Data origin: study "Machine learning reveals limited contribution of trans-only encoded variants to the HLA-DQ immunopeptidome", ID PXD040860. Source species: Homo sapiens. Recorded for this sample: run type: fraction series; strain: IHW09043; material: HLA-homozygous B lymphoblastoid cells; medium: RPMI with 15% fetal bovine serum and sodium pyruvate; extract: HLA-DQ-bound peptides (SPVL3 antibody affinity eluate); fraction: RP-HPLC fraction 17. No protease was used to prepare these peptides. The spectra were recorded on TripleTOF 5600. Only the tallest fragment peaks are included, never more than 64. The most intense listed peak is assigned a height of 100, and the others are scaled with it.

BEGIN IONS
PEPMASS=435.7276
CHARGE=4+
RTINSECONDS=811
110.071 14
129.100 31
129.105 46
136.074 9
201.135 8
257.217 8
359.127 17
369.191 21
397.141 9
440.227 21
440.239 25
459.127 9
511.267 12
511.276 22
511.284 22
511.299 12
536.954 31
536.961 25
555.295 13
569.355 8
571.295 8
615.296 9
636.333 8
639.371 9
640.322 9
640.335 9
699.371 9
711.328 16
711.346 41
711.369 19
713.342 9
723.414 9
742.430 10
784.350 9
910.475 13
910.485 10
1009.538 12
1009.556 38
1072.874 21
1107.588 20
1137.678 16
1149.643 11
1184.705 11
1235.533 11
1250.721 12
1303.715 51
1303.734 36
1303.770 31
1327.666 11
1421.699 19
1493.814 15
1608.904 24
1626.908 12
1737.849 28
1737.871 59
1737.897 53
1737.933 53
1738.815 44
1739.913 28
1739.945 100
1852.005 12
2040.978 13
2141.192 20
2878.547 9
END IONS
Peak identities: 110.071 = immonium H | 369.191 = y3 | 440.239 = y4 | 511.276 = y5 | 536.954 = y15+++ | 615.296 = b11++ | 640.322 = y6 | 711.346 = y7 | 713.342 = b6-H2O | 910.485 = y9 | 1009.556 = y10 | 1137.678 = y11 | 1250.721 = y12 | 1493.814 = y14 | 1608.904 = y15
Likeliest peptide: MDNEIKVAKAEAAGHR
Confidence in the match: confident, 99%
Modifications: none
Calculated monoisotopic mass: 1738.8785 Da
Error: +1.6 ppm
Protein: Tumor necrosis factor receptor superfamily member 10B (TNFRSF10B, O14763)
Position in protein: 364-379
Protein's organism: Homo sapiens
Order not shown by the fragments: N3-E4, A8-K9, G14-R16